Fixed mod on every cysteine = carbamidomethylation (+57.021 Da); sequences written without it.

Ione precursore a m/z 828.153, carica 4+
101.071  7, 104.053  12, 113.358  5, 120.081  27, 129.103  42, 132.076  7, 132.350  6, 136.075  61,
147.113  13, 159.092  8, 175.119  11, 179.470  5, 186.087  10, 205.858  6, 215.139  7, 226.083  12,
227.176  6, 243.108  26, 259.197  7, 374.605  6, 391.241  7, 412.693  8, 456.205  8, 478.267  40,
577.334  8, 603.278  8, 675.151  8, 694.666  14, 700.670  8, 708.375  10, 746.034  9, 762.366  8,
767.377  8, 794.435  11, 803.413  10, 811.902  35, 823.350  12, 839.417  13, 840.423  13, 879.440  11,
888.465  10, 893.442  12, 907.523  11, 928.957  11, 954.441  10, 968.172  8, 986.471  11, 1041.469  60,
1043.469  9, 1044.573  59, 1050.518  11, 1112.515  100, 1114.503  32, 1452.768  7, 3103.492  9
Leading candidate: ESKEFADSISKGLMVYANQVASDMMVSLMK
Confidence: 90%
Molecular formula: C142H233N35O47S4; Theoretical neutral mass: 3308.5801 Da; Intensity explained: 61%; Organism: Homo sapiens; Precursor neutral mass: 3308.583 Da; Stretches of unproven order: E1-M14, N18-V20, L28-M29
Interpreted peaks: 1112.515 [y(10)+] | 136.075 [Imm-Y] | 1041.469 [y(9)+] | 129.103 [y(1)-H2O+] | 478.267 [y(4)+] | 811.902 [b(15)++] | 120.081 [Imm-F] | 243.108 [int NQ] | 147.113 [y(1)+] | 840.423 [y(7)+ M+1] | 839.417 [y(7)+] | 893.442 [b(16)++] | 104.053 [Imm-M] | 928.957 [b(17)++] | 708.375 [y(6)+] | 186.087 [int AN] | 954.441 [y(8)+] | 577.334 [y(5)+] | 456.205 [b(4)-H2O+] | 762.366 [b(14)++] | 603.278 [b(5)-H2O+] | 101.071 [Imm-Q] | 391.241 [y(3)+]

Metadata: Sample origin: Homo sapiens. Sample details: material: ejaculated spermatozoa. Proteins were digested with trypsin. Peptide fragmentation: HCD.